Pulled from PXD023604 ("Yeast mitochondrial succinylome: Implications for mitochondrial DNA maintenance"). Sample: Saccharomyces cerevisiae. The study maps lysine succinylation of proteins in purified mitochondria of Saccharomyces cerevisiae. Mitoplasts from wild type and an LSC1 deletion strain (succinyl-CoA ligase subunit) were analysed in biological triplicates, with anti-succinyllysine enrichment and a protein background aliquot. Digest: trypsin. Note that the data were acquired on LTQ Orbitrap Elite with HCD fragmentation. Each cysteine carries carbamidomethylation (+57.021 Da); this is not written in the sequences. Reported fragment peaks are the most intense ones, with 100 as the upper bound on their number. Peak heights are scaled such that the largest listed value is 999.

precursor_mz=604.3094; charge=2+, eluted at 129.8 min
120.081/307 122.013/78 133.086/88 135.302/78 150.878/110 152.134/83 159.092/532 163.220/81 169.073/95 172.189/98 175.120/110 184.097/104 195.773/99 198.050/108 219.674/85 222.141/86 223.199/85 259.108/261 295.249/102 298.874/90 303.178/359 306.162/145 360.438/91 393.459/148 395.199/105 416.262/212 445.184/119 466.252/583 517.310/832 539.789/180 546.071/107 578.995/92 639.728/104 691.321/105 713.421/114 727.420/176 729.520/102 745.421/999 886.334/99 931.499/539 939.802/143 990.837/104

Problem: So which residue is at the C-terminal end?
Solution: Arginine, symbol R.

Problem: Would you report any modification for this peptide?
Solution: Yes (acetylation on the N-terminus and succinylation on K4).

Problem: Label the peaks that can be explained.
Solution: 120.08 is imm F | 159.09 is imm W | 175.12 is y1 | 259.11 is b2-H2O | 303.18 is y2 | 416.26 is y3 | 445.18 is b3-H2O | 466.25 is y6^2 | 517.31 is y4 | 539.79 is y7^2 | 745.42 is y5 | 931.50 is y6

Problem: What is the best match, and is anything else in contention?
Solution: [Acetyl]-SFWK[Succinyl]TLQR, probability 0.99

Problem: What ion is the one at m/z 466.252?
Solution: The peak at m/z 466.252 comes from y6^2, that is, the last 6 residues (WKTLQR), charge 2+.

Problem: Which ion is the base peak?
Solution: The peak at m/z 745.421 is y5: the last 5 residues (KTLQR), charge 1+.

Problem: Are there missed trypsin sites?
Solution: None present.

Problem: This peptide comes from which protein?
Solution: Putative redox protein FMP46, mitochondrial (FMP46, P36141), residues 2 to 9.